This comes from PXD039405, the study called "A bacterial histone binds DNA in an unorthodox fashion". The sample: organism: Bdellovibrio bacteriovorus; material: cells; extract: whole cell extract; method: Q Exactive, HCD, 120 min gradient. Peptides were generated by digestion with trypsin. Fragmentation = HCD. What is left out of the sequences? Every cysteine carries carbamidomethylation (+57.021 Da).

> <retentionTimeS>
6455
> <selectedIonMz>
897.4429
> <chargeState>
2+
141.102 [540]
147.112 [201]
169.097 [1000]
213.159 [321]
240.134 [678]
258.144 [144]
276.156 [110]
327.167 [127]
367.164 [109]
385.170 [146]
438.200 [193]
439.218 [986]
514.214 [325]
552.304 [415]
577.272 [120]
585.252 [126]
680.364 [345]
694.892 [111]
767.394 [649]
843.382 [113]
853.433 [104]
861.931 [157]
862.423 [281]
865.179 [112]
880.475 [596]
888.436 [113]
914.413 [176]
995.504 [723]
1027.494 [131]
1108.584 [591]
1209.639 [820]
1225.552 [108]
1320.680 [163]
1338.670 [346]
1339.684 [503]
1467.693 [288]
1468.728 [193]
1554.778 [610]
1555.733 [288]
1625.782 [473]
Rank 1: APASEETLDLSGAIYEK, 0.99
Chemical formula: C78H124N18O30
Calculated monoisotopic mass: 1792.8731 Da
Precursor error: -1.0 ppm
From protein: Outer membrane lipoprotein BamD-like domain-containing protein (Bd2102, Q6MLB2)
Taxon: Bdellovibrio bacteriovorus
Measured neutral mass: 1792.871 Da
Residues the ladder does not order: G12-A13
Ions assigned:
m/z 141.102: a2
m/z 147.112: y1
m/z 169.097: b2
m/z 240.134: b3
m/z 258.144: y2-H2O
m/z 276.156: y2
m/z 327.167: b4
m/z 385.170: int PASE
m/z 438.200: b5-H2O
m/z 439.218: y3
m/z 514.214: int PASEE
m/z 552.304: y4
m/z 585.252: b6
m/z 680.364: y6
m/z 767.394: y7
m/z 861.931: y16^2+
m/z 880.475: y8
m/z 888.436: prec-H2O^2+
m/z 914.413: b9
m/z 995.504: y9
m/z 1027.494: b10
m/z 1108.584: y10
m/z 1209.639: y11
m/z 1320.680: y12-H2O
m/z 1338.670: y12
m/z 1339.684: y12 M+1
m/z 1554.778: y14
m/z 1625.782: y15